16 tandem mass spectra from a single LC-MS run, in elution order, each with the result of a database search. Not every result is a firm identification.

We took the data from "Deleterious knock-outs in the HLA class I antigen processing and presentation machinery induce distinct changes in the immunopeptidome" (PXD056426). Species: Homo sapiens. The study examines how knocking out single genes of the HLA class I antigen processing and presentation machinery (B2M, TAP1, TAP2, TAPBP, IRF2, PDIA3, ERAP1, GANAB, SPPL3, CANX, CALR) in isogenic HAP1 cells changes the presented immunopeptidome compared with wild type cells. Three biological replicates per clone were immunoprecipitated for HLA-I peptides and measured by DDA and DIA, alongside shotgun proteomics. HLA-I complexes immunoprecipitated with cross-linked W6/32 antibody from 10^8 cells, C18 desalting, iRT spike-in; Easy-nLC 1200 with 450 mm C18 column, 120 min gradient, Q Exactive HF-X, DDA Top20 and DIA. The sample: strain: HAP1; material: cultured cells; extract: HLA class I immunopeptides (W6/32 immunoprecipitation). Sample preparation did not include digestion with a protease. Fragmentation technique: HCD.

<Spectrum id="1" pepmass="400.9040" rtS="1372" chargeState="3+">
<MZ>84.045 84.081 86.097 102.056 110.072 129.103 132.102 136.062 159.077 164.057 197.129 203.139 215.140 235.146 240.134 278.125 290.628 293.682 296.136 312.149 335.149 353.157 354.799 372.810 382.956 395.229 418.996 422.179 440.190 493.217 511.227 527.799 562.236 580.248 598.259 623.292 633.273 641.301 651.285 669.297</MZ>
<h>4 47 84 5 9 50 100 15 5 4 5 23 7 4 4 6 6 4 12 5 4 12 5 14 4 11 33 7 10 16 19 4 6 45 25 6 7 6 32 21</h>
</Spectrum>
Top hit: KEIKAQQDKL
Confidence: tentative
Observed mass: 1199.690 Da
Peak identities:
Imm-E-H2O: 84.05
Imm-K-NH3: 84.08
Imm-L/I: 86.10
Imm-E: 102.06
y1: 132.10
b2-H2O: 240.13
precursor-NH3+++: 395.23
y9-H2O++: 527.80

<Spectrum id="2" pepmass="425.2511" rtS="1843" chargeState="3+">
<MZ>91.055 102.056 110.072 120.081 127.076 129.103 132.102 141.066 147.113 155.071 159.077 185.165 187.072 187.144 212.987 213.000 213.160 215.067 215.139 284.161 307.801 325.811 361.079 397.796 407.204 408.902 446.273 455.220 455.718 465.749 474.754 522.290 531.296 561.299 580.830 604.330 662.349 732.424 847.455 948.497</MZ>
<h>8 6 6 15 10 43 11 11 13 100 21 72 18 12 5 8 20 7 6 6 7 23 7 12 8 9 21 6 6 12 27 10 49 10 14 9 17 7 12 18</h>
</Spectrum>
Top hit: LVITDKEKAEK
Confidence: confident
Observed mass: 1272.731 Da
Peak identities:
Imm-E: 102.06
y1-H2O: 129.10
y1: 147.11
a2: 185.17
b2: 213.16
y8-H2O++: 465.75
y8++: 474.75
y9-H2O++: 522.29
y9++: 531.30
y10++: 580.83
y5: 604.33
y6: 732.42
y7: 847.46
y8: 948.50

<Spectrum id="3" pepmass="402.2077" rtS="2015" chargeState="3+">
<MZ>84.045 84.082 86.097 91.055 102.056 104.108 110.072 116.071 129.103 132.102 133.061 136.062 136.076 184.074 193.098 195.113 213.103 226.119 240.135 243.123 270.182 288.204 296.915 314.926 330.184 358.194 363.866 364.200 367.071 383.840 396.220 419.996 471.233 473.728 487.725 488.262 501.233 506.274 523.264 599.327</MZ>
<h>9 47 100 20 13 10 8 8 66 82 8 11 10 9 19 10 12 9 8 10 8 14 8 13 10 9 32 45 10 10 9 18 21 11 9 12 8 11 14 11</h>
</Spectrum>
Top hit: KENEKDTEVL
Confidence: fairly confident
Observed mass: 1203.601 Da
Peak identities:
Imm-E-H2O: 84.05
Imm-K-NH3: 84.08
Imm-L/I: 86.10
Imm-E: 102.06
y1: 132.10
b2-H2O: 240.14
b8++: 487.73
b4: 501.23

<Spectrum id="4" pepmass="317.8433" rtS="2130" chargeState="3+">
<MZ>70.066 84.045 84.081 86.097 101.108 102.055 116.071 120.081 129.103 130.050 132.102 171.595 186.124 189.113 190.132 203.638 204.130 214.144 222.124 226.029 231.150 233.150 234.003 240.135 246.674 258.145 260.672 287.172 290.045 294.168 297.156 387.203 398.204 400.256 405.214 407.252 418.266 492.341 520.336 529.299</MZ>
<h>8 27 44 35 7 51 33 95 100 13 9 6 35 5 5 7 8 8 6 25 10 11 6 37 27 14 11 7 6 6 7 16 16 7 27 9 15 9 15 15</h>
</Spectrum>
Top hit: KEFEGKTL
Confidence: confident
Observed mass: 950.508 Da
Peak identities:
Imm-E-H2O: 84.05
Imm-K-NH3: 84.08
Imm-L/I: 86.10
a1: 101.11
Imm-E: 102.06
Imm-F: 120.08
y1: 132.10
y2: 233.15
b2-H2O: 240.14
b2: 258.15
internal-GKT: 287.17
b3-H2O: 387.20
y4-H2O: 400.26
b3: 405.21
y4: 418.27
y5-H2O: 529.30

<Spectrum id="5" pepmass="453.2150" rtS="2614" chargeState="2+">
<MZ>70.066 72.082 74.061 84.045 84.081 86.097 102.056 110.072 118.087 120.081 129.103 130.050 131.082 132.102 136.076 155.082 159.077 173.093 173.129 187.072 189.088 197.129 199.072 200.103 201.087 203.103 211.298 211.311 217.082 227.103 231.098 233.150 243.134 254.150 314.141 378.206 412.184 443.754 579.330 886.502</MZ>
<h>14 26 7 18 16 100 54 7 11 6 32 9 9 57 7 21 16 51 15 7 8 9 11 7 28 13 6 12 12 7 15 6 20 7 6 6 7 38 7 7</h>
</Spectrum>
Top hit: TEAGAQSEL
Confidence: fairly confident
Observed mass: 904.415 Da
Peak identities:
a1: 74.06
Imm-E-H2O: 84.05
Imm-L/I: 86.10
Imm-E: 102.06
y1: 132.10
internal-AGA: 200.10
a2: 203.10
b2: 231.10
y2-H2O: 243.13
b5-H2O: 412.18

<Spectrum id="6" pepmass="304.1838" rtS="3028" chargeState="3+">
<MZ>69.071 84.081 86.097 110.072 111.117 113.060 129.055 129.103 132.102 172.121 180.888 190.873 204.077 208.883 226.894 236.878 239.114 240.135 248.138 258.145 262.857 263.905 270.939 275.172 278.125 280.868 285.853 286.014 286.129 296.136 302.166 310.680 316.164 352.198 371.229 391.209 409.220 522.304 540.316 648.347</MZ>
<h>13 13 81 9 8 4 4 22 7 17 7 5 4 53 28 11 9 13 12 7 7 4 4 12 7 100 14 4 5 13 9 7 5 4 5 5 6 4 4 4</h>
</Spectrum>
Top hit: KEIGTHIL
Confidence: fairly confident
Observed mass: 909.530 Da
Peak identities:
Imm-K-NH3: 84.08
Imm-L/I: 86.10
Imm-H: 110.07
y1: 132.10
b2-H2O: 240.14
b2: 258.15
internal-GTH-H2O: 278.13
internal-GTH: 296.14
internal-THI: 352.20
b3: 371.23
internal-IGTH: 409.22
y5-H2O: 522.30
y5: 540.32
b6-H2O: 648.35

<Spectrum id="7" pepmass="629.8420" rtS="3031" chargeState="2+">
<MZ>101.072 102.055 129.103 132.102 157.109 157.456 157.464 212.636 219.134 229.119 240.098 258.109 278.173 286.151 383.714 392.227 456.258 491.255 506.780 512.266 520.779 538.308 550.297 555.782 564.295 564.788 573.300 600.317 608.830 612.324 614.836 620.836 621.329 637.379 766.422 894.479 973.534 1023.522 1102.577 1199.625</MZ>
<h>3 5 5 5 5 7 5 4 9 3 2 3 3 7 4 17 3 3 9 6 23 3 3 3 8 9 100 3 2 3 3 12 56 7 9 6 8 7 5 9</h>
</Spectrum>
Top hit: RELRVEQESL
Confidence: confident
Observed mass: 1257.669 Da
Peak identities:
Imm-Q: 101.07
Imm-E: 102.06
y1: 132.10
y2: 219.13
internal-VE: 229.12
internal-EQ-H2O: 240.10
internal-EQ: 258.11
b2: 286.15
b6-NH3++: 383.71
b6++: 392.23
b7++: 456.26
b8-NH3++: 512.27
b8++: 520.78
b4-NH3: 538.31
b9-NH3++: 555.78
b9++: 564.30
precursor-H2O++: 620.84
precursor-NH3++: 621.33
b5-NH3: 637.38
b6-NH3: 766.42
b7-NH3: 894.48
y8: 973.53
b8-NH3: 1023.52
y9: 1102.58

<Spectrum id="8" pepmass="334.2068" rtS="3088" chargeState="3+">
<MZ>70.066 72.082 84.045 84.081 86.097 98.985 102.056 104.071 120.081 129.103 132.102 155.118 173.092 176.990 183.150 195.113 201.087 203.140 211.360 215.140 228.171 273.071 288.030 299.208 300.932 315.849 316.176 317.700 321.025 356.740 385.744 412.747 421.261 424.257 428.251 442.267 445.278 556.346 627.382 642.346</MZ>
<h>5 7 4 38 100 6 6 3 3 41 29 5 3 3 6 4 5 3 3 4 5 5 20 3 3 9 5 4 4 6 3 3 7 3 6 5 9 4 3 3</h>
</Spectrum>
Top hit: KVAEKLEAL
Confidence: confident
Observed mass: 999.599 Da
Peak identities:
Imm-V: 72.08
Imm-E-H2O: 84.05
Imm-K-NH3: 84.08
Imm-L/I: 86.10
Imm-E: 102.06
y1: 132.10
internal-AE-CO: 173.09
internal-AE: 201.09
y2: 203.14
b2: 228.17
b3: 299.21
b4: 428.25
internal-AEKL: 442.27
b5: 556.35

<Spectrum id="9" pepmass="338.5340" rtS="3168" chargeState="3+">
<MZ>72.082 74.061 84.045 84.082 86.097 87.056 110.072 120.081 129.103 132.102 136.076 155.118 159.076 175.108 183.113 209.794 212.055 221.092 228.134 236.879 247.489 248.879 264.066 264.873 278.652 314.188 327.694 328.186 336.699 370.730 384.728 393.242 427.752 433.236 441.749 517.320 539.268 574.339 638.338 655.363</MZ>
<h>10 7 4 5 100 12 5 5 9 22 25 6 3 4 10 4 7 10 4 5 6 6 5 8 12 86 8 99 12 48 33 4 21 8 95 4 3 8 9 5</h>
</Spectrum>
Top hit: RERGGVINL
Confidence: confident
Observed mass: 1012.580 Da
Peak identities:
Imm-V: 72.08
Imm-E-H2O: 84.05
Imm-L/I: 86.10
Imm-N: 87.06
y1: 132.10
y2-H2O: 228.13
b5++: 278.65
b6++: 328.19
b7++: 384.73
b8-NH3++: 433.24
b8++: 441.75
b5-NH3: 539.27
b6-NH3: 638.34
b6: 655.36

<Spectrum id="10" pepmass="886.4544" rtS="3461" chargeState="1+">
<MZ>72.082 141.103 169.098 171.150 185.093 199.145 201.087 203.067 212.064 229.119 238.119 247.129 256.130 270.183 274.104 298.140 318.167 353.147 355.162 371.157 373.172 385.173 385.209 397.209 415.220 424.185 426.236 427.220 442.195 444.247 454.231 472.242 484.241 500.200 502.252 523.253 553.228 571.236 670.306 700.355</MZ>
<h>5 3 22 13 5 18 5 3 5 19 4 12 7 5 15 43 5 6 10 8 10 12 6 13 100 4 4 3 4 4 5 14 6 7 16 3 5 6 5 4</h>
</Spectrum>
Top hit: VVADSPAEV
Confidence: confident
Observed mass: 885.447 Da
Peak identities:
Imm-V: 72.08
internal-PA-CO: 141.10
internal-PA: 169.10
a2: 171.15
internal-SP: 185.09
b2: 199.15
internal-AE: 201.09
internal-DS: 203.07
y2-H2O: 229.12
internal-SPA-H2O: 238.12
y2: 247.13
internal-SPA: 256.13
b3: 270.18
internal-ADS: 274.10
internal-PAE: 298.14
y3: 318.17
internal-ADSP: 371.16
internal-VADS: 373.17
internal-SPAE: 385.17
b4: 385.21
y4-H2O: 397.21
y4: 415.22
a5: 444.25
b5-H2O: 454.23
b5: 472.24
y5-H2O: 484.24
y5: 502.25
y7-H2O: 670.31

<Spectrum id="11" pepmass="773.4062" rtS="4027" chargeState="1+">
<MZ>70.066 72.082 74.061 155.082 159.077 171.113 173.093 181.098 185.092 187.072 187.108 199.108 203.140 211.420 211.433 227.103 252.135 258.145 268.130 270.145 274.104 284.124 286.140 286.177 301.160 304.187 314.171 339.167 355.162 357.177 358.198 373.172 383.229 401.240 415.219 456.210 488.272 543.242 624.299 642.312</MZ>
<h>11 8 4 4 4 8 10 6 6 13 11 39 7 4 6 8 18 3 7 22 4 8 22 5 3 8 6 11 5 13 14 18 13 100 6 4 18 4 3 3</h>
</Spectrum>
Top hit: GEVSPTAL
Confidence: confident
Observed mass: 772.399 Da
Peak identities:
Imm-P: 70.07
Imm-V: 72.08
Imm-T: 74.06
internal-TA-H2O: 155.08
a2: 159.08
internal-PT-CO: 171.11
internal-TA: 173.09
internal-PT-H2O: 181.10
internal-SP: 185.09
b2: 187.07
internal-VS: 187.11
internal-PT: 199.11
y2: 203.14
internal-PTA-H2O: 252.14
a3: 258.15
internal-PTA: 270.15
b3: 286.14
y3-H2O: 286.18
y3: 304.19
b4-H2O: 355.16
internal-SPTA: 357.18
b4: 373.17
y4-H2O: 383.23
y4: 401.24
y5: 488.27
b7-H2O: 624.30
b7: 642.31

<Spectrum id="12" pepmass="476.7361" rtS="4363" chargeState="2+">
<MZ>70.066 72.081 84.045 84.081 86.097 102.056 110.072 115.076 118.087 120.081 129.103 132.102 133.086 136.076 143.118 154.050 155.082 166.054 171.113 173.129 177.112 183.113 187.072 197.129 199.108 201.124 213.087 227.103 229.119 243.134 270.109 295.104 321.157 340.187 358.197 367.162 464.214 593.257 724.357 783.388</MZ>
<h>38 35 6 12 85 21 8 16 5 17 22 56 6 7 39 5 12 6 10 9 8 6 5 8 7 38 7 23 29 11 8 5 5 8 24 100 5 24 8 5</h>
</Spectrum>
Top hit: VEPGPDPEL
Confidence: fairly confident
Observed mass: 951.458 Da
Peak identities:
Imm-P: 70.07
Imm-V: 72.08
Imm-E-H2O: 84.05
Imm-L/I: 86.10
Imm-E: 102.06
y1: 132.10
internal-PG: 155.08
internal-EP-CO: 199.11
a2: 201.12
internal-PD: 213.09
internal-EP: 227.10
b2: 229.12
y2-H2O: 243.13
internal-GPD: 270.11
y3-H2O: 340.19
y3: 358.20
internal-PGPD: 367.16
internal-PGPDP: 464.21
internal-PGPDPE: 593.26
y7: 724.36

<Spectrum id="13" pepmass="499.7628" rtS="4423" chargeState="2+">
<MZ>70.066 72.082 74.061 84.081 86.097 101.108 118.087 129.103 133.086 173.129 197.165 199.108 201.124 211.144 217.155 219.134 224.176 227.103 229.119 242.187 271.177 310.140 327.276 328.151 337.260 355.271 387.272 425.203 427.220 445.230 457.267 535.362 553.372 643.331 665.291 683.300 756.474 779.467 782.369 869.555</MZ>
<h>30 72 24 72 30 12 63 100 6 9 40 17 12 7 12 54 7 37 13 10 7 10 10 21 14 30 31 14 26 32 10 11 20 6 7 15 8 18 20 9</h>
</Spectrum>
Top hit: SEDHTLVVV
Confidence: fairly confident
Observed mass: 997.511 Da
Peak identities:
Imm-V: 72.08
Imm-T: 74.06
Imm-L/I: 86.10
y1: 118.09
y2: 217.16
b6-H2O: 665.29
b6: 683.30
b7: 782.37
Probable co-eluting peptide: KILPTPETV (2+), giving y2 219.13, b2 242.19, b3 355.27, y4 445.23, b5 553.37, y6 643.33, b7 779.47

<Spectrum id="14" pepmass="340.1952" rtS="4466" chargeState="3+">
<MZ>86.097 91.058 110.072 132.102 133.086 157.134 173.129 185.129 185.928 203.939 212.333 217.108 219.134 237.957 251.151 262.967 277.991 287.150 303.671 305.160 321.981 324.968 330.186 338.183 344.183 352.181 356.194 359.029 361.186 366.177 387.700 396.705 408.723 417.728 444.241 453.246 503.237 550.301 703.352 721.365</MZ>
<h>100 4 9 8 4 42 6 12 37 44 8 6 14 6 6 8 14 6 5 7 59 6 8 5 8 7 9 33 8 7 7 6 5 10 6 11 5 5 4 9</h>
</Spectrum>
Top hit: LALDHLHSL
Confidence: confident
Observed mass: 1017.564 Da
Peak identities:
Imm-L/I: 86.10
Imm-H: 110.07
y1: 132.10
a2: 157.13
b2: 185.13
y2: 219.13
internal-HL: 251.15
y5++: 303.67
y3-H2O: 338.18
y6-H2O++: 352.18
y3: 356.19
y6++: 361.19
internal-LDH: 366.18
y7-H2O++: 408.72
y7++: 417.73
b8++: 444.24
y8++: 453.25
internal-DHLH: 503.24
b5: 550.30
y6-H2O: 703.35
y6: 721.37

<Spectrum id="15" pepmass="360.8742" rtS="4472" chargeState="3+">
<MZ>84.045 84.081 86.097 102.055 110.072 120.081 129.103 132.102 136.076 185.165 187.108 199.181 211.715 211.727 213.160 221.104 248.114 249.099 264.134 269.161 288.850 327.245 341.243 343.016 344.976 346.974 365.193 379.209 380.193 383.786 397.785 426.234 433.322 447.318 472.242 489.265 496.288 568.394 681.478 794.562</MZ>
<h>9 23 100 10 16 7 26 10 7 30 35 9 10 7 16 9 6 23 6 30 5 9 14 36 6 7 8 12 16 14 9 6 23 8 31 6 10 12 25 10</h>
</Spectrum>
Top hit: KLDDIVQHI
Confidence: fairly confident
Observed mass: 1079.601 Da
Peak identities:
Imm-Q-NH3: 84.05
Imm-K-NH3: 84.08
Imm-L/I: 86.10
Imm-H: 110.07
y1: 132.10
y2: 269.16
internal-VQH: 365.19
y3-H2O: 379.21
y3-NH3: 380.19
b4: 472.24
y4: 496.29

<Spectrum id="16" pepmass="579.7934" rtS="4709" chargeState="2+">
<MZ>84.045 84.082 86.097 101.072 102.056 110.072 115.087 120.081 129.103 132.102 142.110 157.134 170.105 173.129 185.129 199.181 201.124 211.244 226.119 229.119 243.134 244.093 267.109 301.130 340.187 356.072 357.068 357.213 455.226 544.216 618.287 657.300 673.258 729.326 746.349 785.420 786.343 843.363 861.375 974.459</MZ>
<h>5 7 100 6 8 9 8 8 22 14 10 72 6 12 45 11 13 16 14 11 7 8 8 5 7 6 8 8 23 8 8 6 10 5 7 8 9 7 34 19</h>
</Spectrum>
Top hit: ALIDQYHEGL
Confidence: confident
Observed mass: 1157.572 Da
Peak identities:
Imm-E-H2O: 84.05
Imm-L/I: 86.10
Imm-Q: 101.07
Imm-E: 102.06
Imm-H: 110.07
y1: 132.10
a2: 157.13
b2: 185.13
internal-ID-CO: 201.12
internal-ID: 229.12
internal-DQ: 244.09
internal-HE: 267.11
internal-YH: 301.13
y4: 455.23
internal-DQYH: 544.22
y5: 618.29
y6-NH3: 729.33
y6: 746.35
y7-H2O: 843.36
y7: 861.38
y8: 974.46